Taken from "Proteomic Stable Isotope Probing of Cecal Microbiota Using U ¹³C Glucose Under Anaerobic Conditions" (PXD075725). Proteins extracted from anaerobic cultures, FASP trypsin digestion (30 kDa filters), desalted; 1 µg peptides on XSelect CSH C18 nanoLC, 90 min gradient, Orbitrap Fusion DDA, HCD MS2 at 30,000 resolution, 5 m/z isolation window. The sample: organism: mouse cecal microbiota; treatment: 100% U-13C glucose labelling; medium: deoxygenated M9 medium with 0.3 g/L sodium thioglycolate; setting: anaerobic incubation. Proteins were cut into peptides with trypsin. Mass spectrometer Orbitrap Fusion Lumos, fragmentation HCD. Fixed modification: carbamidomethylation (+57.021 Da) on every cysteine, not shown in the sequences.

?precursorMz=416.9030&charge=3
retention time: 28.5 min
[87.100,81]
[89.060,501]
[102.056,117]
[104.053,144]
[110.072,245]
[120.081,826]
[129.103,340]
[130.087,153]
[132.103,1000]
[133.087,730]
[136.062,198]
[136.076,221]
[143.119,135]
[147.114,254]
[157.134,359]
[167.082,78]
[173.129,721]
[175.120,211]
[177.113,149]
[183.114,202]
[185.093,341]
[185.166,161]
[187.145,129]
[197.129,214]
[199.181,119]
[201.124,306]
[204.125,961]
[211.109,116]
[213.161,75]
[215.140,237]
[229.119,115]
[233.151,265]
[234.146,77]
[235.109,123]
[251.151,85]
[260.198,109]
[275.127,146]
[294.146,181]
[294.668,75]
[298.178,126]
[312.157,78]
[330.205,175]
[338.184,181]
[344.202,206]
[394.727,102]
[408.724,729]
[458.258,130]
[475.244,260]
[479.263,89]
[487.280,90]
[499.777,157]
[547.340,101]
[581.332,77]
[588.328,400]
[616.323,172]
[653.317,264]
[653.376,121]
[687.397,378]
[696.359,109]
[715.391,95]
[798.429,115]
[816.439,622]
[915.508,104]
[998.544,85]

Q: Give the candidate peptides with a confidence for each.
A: TVHHLVEVTTL 99%

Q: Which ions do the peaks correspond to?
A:
y1 132.103
y2 233.151
b2 201.124
b3 338.184
b4 475.244
b5 588.328
b5^2 294.668
b6 687.397
b6^2 344.202
b7 816.439
b7^2 408.724
b8 915.508
b8^2 458.258
y2-H2O 215.140
b2-H2O 183.114
b4-H2O^2 229.119
b7-H2O 798.429
b9-H2O 998.544
b9-H2O^2 499.777
a2 173.129
internal-LV-CO 185.166
internal-LV 213.161
internal-HL 251.151
internal-HH 275.127
internal-HLVE 479.263
internal-VHHL 487.280
imm(E) 102.056
imm(H) 110.072

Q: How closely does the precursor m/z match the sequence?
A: Calculated m/z 416.9031 implies an error of -0.2 ppm.